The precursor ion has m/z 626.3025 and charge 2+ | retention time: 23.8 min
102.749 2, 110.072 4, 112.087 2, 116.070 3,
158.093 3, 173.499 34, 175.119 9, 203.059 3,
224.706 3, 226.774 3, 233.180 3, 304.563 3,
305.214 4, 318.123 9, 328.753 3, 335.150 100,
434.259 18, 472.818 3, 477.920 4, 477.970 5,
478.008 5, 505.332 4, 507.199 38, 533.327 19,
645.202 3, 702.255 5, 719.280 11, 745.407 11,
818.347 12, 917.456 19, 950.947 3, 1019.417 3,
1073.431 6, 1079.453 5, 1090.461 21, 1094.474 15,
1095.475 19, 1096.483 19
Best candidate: (tmtpro)-EVPDGDC(cam)R - confident, 99%
Calculated monoisotopic mass: 1250.5886 Da
Error: +1.5 ppm
Bond coverage: 5 of 7
Ions assigned: 112.087 [Imm-R-NH3]; 158.093 [y1-NH3]; 175.119 [y1]; 305.214 [tag ion]; 318.123 [y2-NH3]; 335.150 [y2]; 434.259 [b1]; 505.332 [a2]; 507.199 [y4]; 533.327 [b2]; 702.255 [y6-NH3]; 719.280 [y6]; 745.407 [b4]; 818.347 [y7]; 917.456 [b6]

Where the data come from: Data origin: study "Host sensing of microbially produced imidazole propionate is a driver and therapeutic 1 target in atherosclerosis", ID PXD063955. Origin (species): Mus musculus. Proteins were subjected to digestion with trypsin. Instrument: Orbitrap Fusion; fragmentation: HCD.